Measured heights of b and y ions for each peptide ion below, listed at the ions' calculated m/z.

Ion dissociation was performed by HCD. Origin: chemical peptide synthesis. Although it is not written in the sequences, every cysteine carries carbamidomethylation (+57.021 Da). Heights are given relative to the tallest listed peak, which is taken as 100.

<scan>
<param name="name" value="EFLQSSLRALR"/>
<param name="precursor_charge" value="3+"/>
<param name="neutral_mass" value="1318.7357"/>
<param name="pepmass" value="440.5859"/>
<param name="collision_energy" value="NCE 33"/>
<mz>175.119 258.174 277.118 288.203 314.716 358.232 359.240 401.748 465.778 522.320 573.319 595.854 715.457 802.489</mz>
<rel>16 2 4 3 3 10 6 77 100 75 1 8 1 1</rel>
<ann>"y1" "y4^2" "b2" "y2" "y5^2" "y6^2" "y3" "y7^2" "y8^2" "y9^2" "b10^2" "y10^2" "y6" "y7"</ann>
</scan>

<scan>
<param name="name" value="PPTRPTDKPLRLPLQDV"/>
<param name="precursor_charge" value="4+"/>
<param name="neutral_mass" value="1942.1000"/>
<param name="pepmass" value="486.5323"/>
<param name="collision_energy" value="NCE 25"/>
<mz>118.086 233.113 361.172 383.198 420.579 447.246 458.273 477.293 490.624 495.772 528.319 571.005 609.348 616.023 630.365 686.907 765.389 791.975 893.484</mz>
<rel>18 26 2 5 4 8 5 2 6 1 43 57 100 3 1 2 1 10 2</rel>
<ann>"y1" "y2" "y3" "b7^2" "b11^3" "b8^2" "b12^3" "y8^2" "b13^3" "b9^2" "b14^3" "b15^3" "b16^3" "y16^3" "b11^2" "b12^2" "b7" "b14^2" "b8"</ann>
</scan>

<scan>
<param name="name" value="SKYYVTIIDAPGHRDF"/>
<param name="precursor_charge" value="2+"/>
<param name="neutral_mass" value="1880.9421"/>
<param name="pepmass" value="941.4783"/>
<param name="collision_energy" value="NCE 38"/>
<mz>216.134 379.198 437.214 542.261 574.273 631.295 641.329 728.347 799.385 914.411 1027.496 1140.580 1241.627 1340.696 1503.759 1666.822</mz>
<rel>28 23 5 10 3 3 3 24 100 11 12 10 25 11 9 2</rel>
<ann>"b2" "b3" "y3" "b4" "y4" "y5" "b5" "y6" "y7" "y8" "y9" "y10" "y11" "y12" "y13" "y14"</ann>
</scan>

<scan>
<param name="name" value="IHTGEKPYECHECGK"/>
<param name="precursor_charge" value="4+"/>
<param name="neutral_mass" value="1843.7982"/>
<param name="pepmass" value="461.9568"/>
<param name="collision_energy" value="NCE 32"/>
<mz>147.113 204.134 251.150 315.637 352.198 364.165 393.823 395.652 409.219 436.522 451.540 460.173 479.536 493.208 498.543 532.226 538.262 541.705 566.905 577.912 590.232 630.266 654.279 666.357 676.806 718.800 747.311 790.297 797.835 919.340 1082.403 1179.456</mz>
<rel>8 14 68 8 8 27 54 20 3 4 1 7 1 27 11 44 11 43 3 20 100 18 11 3 1 2 10 19 7 19 12 14</rel>
<ann>"y1" "y2" "b2" "y5^2" "b3" "y3" "y9^3" "y6^2" "b4" "y10^3" "b11^3" "y7^2" "y11^3" "y4" "y12^3" "y13^3" "b5" "y8^2" "b14^3" "y14^3" "y9^2" "y5" "y10^2" "b6" "b11^2" "y11^2" "y12^2" "y6" "y13^2" "y7" "y8" "y9"</ann>
</scan>

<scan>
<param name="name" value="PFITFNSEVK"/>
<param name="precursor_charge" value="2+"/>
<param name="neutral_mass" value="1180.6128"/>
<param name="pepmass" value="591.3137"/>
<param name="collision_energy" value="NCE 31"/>
<mz>147.113 245.128 246.181 358.213 375.224 459.260 462.256 469.253 542.787 576.299 606.329 720.372 723.367 807.404 824.415 936.446 937.499 1084.567</mz>
<rel>12 100 11 19 3 5 7 1 1 10 2 2 24 3 70 2 82 32</rel>
<ann>"y1" "b2" "y2" "b3" "y3" "b4" "y4" "y8^2" "y9^2" "y5" "b5" "b6" "y6" "b7" "y7" "b8" "y8" "y9"</ann>
</scan>

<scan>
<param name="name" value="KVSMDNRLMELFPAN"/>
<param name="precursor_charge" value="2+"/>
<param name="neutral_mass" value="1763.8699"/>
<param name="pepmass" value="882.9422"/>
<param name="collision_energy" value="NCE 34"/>
<mz>133.061 204.098 228.171 301.151 448.219 472.753 538.273 561.270 602.794 659.336 732.871 781.397 816.915 1075.539 1204.581 1317.665 1464.734 1537.714</mz>
<rel>10 14 6 100 13 3 4 4 28 23 16 4 4 5 23 13 22 3</rel>
<ann>"y1" "y2" "b2" "y3" "y4" "b8^2" "b9^2" "b5" "b10^2" "b11^2" "b12^2" "b13^2" "b14^2" "b9" "b10" "b11" "b12" "y13"</ann>
</scan>

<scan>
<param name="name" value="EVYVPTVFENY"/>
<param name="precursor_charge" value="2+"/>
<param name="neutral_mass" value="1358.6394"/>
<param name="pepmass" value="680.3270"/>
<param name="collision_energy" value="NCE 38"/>
<mz>182.081 229.118 296.124 392.182 425.167 491.250 572.235 788.419 869.404</mz>
<rel>49 100 31 61 3 15 5 5 4</rel>
<ann>"y1" "b2" "y2" "b3" "y3" "b4" "y4" "b7" "y7"</ann>
</scan>

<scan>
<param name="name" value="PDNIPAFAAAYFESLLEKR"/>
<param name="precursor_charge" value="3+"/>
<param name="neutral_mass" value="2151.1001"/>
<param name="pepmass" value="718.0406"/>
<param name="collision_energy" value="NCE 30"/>
<mz>175.119 213.087 303.214 327.130 329.716 373.232 432.257 437.753 440.214 511.287 537.267 545.341 592.819 608.304 628.338 658.425 663.856 699.375 745.457 755.372 772.909 808.428 826.409 856.954 874.499 897.446 913.496 968.484 970.517 1021.568 1028.031 1131.547 1184.631 1255.668 1326.705 1397.742 1544.811 1712.901</mz>
<rel>8 18 12 89 1 4 6 2 22 5 2 8 5 6 4 4 4 5 13 6 9 6 5 100 19 3 5 10 3 22 2 2 21 16 13 7 3 3</rel>
<ann>"y1" "b2" "y2" "b3" "y5^2" "y6^2" "y3" "y7^2" "b4" "y8^2" "b5" "y4" "y9^2" "b6" "y10^2" "y5" "y11^2" "y12^2" "y6" "b7" "y13^2" "y14^2" "b8" "y15^2" "y7" "b9" "y16^2" "b10" "y17^2" "y8" "y18^2" "b11" "y9" "y10" "y11" "y12" "y13" "y15"</ann>
</scan>